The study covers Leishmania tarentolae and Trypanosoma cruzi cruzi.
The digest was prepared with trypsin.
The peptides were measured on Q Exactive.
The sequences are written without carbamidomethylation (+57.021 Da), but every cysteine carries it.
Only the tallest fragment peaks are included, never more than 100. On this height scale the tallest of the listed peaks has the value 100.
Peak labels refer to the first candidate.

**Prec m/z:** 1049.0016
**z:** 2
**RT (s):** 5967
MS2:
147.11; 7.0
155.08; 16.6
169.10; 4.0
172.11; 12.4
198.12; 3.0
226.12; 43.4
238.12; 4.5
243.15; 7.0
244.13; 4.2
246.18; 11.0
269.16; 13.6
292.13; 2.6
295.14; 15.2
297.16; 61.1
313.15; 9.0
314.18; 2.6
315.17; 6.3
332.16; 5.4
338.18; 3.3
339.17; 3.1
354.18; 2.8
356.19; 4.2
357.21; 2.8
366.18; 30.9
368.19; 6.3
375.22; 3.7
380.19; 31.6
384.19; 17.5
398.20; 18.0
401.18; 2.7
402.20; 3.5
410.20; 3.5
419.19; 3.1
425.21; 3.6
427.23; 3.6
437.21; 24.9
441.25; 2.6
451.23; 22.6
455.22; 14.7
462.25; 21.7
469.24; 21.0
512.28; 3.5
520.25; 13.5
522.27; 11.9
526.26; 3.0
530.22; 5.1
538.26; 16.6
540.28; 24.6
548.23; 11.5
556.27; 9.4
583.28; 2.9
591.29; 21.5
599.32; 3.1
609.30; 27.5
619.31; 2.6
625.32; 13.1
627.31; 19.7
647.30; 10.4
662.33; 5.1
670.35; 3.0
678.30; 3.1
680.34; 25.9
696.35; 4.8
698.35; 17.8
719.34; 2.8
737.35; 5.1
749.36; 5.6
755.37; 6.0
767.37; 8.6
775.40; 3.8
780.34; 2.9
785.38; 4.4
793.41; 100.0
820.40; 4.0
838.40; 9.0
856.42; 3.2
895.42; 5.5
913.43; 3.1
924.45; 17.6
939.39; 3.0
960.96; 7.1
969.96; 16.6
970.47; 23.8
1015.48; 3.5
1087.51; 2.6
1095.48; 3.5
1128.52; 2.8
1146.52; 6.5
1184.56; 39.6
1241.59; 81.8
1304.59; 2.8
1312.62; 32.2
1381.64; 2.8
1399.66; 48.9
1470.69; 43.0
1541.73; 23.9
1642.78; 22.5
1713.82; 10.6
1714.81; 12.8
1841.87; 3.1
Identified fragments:
* 147.11 = y1
* 155.08 = int PG
* 169.10 = int AP
* 226.12 = int APG
* 238.12 = b3-18
* 244.13 = int AAT
* 246.18 = y2
* 295.14 = b4-18
* 297.16 = int APGA
* 313.15 = b4
* 315.17 = int AATA
* 332.16 = int PAY
* 356.19 = a5
* 357.21 = y3-18
* 366.18 = b5-18
* 375.22 = y3
* 384.19 = b5
* 398.20 = int PGAAT
* 419.19 = int PAYS
* 427.23 = a6
* 437.21 = b6-18
* 455.22 = b6
* 462.25 = y4
* 469.24 = int PGAATA
* 538.26 = b7-18
* 548.23 = int PAYSE
* 556.27 = b7
* 599.32 = a8
* 609.30 = b8-18
* 625.32 = y5
* 627.31 = b8
* 647.30 = int PAYSEV
* 670.35 = a9
* 680.34 = b9-18
* 696.35 = y6
* 698.35 = b9
* 767.37 = b10-18
* 775.40 = y7-18
* 785.38 = b10
* 793.41 = y7
* 838.40 = b11-18
* 856.42 = b11
* 895.42 = b12-18
* 913.43 = b12
* 924.45 = y8
* 960.96 = y20-18^2+
* 969.96 = y20^2+
* 970.47 = y20^2+ isotope
* 1087.51 = y9
* 1184.56 = y10
* 1241.59 = y11
* 1304.59 = b15
* 1312.62 = y12
* 1381.64 = y13-18
* 1399.66 = y13
* 1470.69 = y14
* 1541.73 = y15
* 1642.78 = y16
* 1713.82 = y17
* 1714.81 = y17 isotope
* 1841.87 = y19
Peptide call: SAPGAATAASAGPYMPAYSEVK
Confidence: 0.99
Mods: none; Molecular formula: C92H141N23O31S; Calculated mass: 2095.9885 Da; Precursor error: +0.1 ppm; Cleavages seen: 20 of 21; Protein's organism: Leishmania tarentolae